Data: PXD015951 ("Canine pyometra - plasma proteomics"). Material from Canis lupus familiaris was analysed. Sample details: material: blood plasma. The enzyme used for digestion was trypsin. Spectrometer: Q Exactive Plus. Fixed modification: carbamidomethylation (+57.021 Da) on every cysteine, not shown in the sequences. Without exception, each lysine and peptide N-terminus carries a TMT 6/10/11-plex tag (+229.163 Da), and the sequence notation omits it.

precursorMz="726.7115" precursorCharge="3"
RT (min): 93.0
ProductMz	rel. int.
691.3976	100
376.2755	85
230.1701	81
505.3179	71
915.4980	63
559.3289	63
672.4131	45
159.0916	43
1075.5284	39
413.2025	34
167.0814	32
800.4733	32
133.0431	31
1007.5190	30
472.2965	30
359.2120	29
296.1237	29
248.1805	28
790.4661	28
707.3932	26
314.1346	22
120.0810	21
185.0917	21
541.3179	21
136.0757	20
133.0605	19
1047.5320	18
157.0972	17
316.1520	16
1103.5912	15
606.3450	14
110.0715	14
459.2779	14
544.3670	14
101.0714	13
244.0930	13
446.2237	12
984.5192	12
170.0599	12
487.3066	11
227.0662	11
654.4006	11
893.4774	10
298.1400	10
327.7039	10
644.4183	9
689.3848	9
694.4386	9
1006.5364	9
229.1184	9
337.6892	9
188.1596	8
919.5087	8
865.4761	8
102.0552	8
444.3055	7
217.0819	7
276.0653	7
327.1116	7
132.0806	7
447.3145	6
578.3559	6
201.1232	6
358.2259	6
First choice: EISLQDCPSEVWEK
Confidence: high
PTMs: only the fixed ones | Elemental formula: C90[13C]8H154N20[15N]2O31S | Calculated mass: 2177.1080 Da | Precursor mass error: +2.1 ppm | Share of listed intensity explained: 77% | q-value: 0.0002 | Organism: Canis lupus
Assignments: {"376.28": "y1", "505.32": "y2", "691.40": "y3", "790.47": "y4", "919.51": "y5", "1006.54": "y6", "1103.59": "y7", "359.21": "b1", "472.30": "b2", "559.33": "b3", "672.41": "b4", "800.47": "b5", "915.50": "b6", "1075.53": "b7", "487.31": "y2-H2O", "337.69": "y3-NH3 2+", "541.32": "b3-H2O", "654.40": "b4-H2O", "444.31": "a2", "644.42": "a4", "1047.53": "a7", "157.10": "internal-PS-CO", "167.08": "internal-PS-H2O", "185.09": "internal-PS", "201.12": "internal-IS", "217.08": "internal-SE", "229.12": "internal-EV", "244.09": "internal-QD", "276.07": "internal-DC", "296.12": "internal-PSE-H2O", "298.14": "internal-SEV-H2O", "314.13": "internal-PSE", "316.15": "internal-SEV", "413.20": "internal-PSEV", "101.07": "Q immonium", "102.06": "E immonium", "133.04": "C(cam) immonium", "159.09": "W immonium", "230.17": "intact tag"}